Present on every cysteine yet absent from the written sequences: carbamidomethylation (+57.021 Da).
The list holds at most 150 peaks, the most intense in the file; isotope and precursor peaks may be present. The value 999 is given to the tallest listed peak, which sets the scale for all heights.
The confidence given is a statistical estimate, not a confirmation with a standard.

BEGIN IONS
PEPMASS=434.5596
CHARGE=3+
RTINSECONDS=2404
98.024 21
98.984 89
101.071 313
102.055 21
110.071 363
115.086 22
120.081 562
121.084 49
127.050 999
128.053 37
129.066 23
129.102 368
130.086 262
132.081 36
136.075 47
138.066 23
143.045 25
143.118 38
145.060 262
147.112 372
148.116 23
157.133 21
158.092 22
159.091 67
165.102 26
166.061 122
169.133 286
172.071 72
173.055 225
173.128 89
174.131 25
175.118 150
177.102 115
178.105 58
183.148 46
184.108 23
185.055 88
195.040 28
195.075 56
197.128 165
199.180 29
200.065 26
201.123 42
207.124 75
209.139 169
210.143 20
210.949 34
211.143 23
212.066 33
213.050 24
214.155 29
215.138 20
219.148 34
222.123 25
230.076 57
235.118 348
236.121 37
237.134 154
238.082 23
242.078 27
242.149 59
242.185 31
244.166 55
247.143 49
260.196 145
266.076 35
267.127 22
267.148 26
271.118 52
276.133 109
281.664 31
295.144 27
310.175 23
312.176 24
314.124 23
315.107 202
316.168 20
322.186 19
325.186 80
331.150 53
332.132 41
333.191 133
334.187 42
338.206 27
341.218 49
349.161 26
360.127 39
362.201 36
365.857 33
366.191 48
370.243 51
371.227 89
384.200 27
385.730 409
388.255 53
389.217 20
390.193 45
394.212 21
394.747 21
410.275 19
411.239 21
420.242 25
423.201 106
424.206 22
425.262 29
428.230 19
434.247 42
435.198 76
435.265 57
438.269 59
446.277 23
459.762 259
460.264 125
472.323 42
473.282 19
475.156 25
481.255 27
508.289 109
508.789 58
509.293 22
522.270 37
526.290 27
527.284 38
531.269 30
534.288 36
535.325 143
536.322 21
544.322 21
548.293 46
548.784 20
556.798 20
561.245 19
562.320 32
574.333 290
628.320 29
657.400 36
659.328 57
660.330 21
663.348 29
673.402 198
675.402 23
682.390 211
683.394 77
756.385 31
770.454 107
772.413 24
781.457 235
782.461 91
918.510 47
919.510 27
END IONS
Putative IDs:
#1 GDNPHVFFQIK (near certain)
Modified residues: none; Formula: C61H88N16O16; Precursor error: +0.4 ppm; Protein: peptidylprolyl isomerase (PTTT1_LOCUS36602, A0A8J9X4R7); Position in protein: 312-322; Species: Phaeodactylum tricornutum; Order taken from the database: G1-D2
Labelled peaks: 101.071: immonium Q | 110.071: immonium H | 120.081: immonium F | 121.084: immonium F isotope | 129.102: y1-H2O+ | 130.086: y1-NH3+ | 145.060: a2+ | 147.112: y1+ | 148.116: y1+ isotope | 173.055: b2+ | 242.185: y2-H2O+ | 260.196: y2+ | 334.187: internal PHV | 349.161: internal NPH | 370.243: y3-H2O+ | 371.227: y3-NH3+ | 384.200: internal HVF | 388.255: y3+ | 389.217: internal FQI | 394.212: internal VFF | 423.201: internal FFQ | 424.206: internal FFQ isotope | 459.762: y7++ | 460.264: y7++ isotope | 481.255: internal PHVF | 508.289: y8++ | 508.789: y8++ isotope | 509.293: y8++ 2nd isotope | 522.270: internal VFFQ | 531.269: internal HVFF | 535.325: y4+ | 556.798: y9-NH3++ | 628.320: internal PHVFF | 682.390: y5+ | 683.394: y5+ isotope | 756.385: internal PHVFFQ | 781.457: y6+ | 782.461: y6+ isotope | 918.510: y7+ | 919.510: y7+ isotope

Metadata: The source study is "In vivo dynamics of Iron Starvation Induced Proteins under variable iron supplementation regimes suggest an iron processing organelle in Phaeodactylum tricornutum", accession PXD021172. Sample origin: Phaeodactylum tricornutum. Sample conditions: material: cells. Proteins were proteolysed with trypsin. Spectra from Q Exactive Plus.